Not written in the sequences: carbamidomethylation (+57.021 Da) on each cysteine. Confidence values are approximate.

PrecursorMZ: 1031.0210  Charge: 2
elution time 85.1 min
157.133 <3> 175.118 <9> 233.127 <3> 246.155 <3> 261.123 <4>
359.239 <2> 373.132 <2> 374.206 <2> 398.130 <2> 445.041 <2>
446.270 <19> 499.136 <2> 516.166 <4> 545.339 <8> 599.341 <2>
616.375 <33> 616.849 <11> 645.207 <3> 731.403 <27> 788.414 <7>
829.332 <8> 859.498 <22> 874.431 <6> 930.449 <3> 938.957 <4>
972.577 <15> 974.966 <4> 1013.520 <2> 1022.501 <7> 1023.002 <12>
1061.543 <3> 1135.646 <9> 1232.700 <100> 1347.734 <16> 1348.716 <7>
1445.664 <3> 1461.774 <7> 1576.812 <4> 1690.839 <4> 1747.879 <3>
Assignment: LAEGDNNDPYLKDAVSIAR, firm
Formula: C88H141N25O32; Calculated monoisotopic mass: 2060.0174 Da; Error: +4.8 ppm; Intensity explained: 92%; Bond coverage: 17 of 18; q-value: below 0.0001; Source protein: CYP3A (MEDL_13634, A0A8S3QVL4); Location: 107-125; Precursor neutral mass: 2060.027 Da; Stretches of unproven order: L1-A2
Peaks accounted for:
157.133 <3> [a2] 175.118 <9> [y1] 233.127 <3> [internal PY-CO] 246.155 <3> [y2] 261.123 <4> [internal PY]
359.239 <2> [y3] 373.132 <2> [internal AEGD] 374.206 <2> [internal PYL] 398.130 <2> [unknown] 445.041 <2> [unknown]
446.270 <19> [y4] 499.136 <2> [unknown] 516.166 <4> [unknown] 545.339 <8> [y5] 599.341 <2> [y6-NH3]
616.375 <33> [y6] 616.849 <11> [y11 2+] 645.207 <3> [unknown] 731.403 <27> [y7] 788.414 <7> [y14 2+]
829.332 <8> [b8] 859.498 <22> [y8] 874.431 <6> [y16 2+] 930.449 <3> [y17-NH3 2+] 938.957 <4> [y17 2+]
972.577 <15> [y9] 974.966 <4> [unknown] 1013.520 <2> [unknown] 1022.501 <7> [parent-NH3 2+] 1023.002 <12> [parent-NH3 2+ isotope]
1061.543 <3> [unknown] 1135.646 <9> [y10] 1232.700 <100> [y11] 1347.734 <16> [y12] 1348.716 <7> [unknown]
1445.664 <3> [b13] 1461.774 <7> [y13] 1576.812 <4> [unknown] 1690.839 <4> [y15] 1747.879 <3> [y16]

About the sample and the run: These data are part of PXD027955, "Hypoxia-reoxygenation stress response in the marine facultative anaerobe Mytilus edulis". Origin (species): Mytilus edulis. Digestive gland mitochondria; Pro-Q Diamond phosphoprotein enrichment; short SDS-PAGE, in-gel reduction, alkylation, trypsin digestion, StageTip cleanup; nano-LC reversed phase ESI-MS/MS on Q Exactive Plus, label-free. Recorded for this sample: material: digestive gland mitochondria; extract: phosphoprotein enrichment; treatment: hypoxia-reoxygenation (10 min anoxia, 15 min reoxygenation). Enzyme: trypsin.